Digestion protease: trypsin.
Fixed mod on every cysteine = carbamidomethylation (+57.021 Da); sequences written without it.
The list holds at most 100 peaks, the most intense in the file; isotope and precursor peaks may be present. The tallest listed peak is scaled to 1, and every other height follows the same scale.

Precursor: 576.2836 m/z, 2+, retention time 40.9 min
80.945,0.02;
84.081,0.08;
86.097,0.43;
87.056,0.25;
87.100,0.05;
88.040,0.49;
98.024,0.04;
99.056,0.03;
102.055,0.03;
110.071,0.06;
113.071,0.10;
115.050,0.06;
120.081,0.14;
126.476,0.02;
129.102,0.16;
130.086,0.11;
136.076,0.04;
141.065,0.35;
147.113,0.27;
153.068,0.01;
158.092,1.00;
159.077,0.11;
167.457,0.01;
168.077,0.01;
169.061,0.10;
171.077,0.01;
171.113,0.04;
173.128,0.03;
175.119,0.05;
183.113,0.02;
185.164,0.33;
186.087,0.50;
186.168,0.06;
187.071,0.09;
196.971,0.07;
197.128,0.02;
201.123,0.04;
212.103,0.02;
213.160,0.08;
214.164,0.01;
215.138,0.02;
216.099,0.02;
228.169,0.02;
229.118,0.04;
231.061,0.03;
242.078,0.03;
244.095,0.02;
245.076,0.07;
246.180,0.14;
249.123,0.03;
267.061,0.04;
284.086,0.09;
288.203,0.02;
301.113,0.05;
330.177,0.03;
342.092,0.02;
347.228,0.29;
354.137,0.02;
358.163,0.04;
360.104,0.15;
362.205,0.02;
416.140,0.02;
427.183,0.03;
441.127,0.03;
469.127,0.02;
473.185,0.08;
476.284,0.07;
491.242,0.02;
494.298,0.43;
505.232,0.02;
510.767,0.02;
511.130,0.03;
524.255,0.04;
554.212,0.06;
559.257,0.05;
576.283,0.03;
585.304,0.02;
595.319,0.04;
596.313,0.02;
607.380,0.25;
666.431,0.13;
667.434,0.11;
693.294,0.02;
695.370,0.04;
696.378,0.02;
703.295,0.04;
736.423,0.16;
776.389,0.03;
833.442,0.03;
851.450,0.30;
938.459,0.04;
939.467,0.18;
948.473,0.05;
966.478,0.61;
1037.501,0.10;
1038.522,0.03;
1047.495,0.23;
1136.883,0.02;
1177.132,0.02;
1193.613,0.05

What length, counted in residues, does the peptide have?
10 residues long.

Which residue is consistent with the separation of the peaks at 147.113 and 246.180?
Measured gap 99.067 versus residue mass 99.068: a match to valine (V).

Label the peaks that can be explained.
84.081 immonium K-NH3, 86.097 immonium L/I, 87.056 a1, 87.100 immonium L/I isotope, 88.040 immonium D, 102.055 immonium E, 120.081 immonium F, 129.102 y1-H2O, 130.086 y1-NH3, 147.113 y1, 158.092 a2, 159.077 int(AD-CO), 168.077 b2-H2O, 169.061 b2-NH3, 173.128 int(TV-CO), 183.113 int(TV-H2O), 186.087 b2, 187.071 int(AD), 201.123 int(TV), 228.169 y2-H2O, 231.061 int(DD), 245.076 int(DE), 246.180 y2, 249.123 int(FT), 284.086 b3-NH3, 301.113 b3, 342.092 int(DDE-H2O), 347.228 y3, 358.163 int(DEI), 360.104 int(DDE), 362.205 int(IFT), 416.140 b4, 473.185 int(DDEI), 476.284 y4-H2O, 494.298 y4, 505.232 int(DEIF), 576.283 p++, 607.380 y5, 736.423 y6, 833.442 y7-H2O, 851.450 y7, 948.473 y8-H2O, 966.478 y8

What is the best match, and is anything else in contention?
NADDEIFTVK
Estimated confidence: 99%